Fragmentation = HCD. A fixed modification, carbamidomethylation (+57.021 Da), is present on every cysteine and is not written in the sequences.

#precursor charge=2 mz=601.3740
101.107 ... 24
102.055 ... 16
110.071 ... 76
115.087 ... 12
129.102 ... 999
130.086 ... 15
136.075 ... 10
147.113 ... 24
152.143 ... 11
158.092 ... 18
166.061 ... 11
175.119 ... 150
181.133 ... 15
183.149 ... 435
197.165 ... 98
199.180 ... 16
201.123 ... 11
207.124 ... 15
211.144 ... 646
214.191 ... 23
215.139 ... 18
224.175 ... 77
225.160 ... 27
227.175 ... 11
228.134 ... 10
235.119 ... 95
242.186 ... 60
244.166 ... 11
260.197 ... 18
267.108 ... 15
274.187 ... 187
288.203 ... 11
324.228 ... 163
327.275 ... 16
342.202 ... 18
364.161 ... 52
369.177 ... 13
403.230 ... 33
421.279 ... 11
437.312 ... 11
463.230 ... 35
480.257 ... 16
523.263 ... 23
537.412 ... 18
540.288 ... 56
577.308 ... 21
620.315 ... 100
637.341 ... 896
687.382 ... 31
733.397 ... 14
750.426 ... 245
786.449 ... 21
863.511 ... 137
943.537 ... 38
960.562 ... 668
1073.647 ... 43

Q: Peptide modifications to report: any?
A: No, nothing to report.

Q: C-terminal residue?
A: R = arginine.

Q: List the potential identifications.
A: KLPLLPHEVR
Reliability: high
Next best: -

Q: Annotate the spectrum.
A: 637.341 = y5, 960.562 = y8, 211.144 = LP internal, 183.149 = LP-CO internal, 750.426 = y6, 274.187 = y2, 324.228 = LPL internal, 175.119 = y1, 863.511 = y7, 620.315 = y5-NH3, 235.119 = PH internal, 224.175 = b2-H2O, 110.071 = immonium H, 242.186 = b2, 540.288 = y4, 364.161 = PHE internal, 1073.647 = y9, 943.537 = y8-NH3, 463.230 = PHEV internal, 403.230 = y3, 687.382 = PLLPHE internal, 225.160 = b2-NH3, 101.107 = a1, 523.263 = y4-NH3, 214.191 = a2, 158.092 = y1-NH3, 199.180 = LL-CO internal, 102.055 = immonium E, 267.108 = HE internal, 207.124 = PH-CO internal, 733.397 = y6-NH3, 437.312 = LPLL internal, 227.175 = LL internal, 421.279 = PLLP internal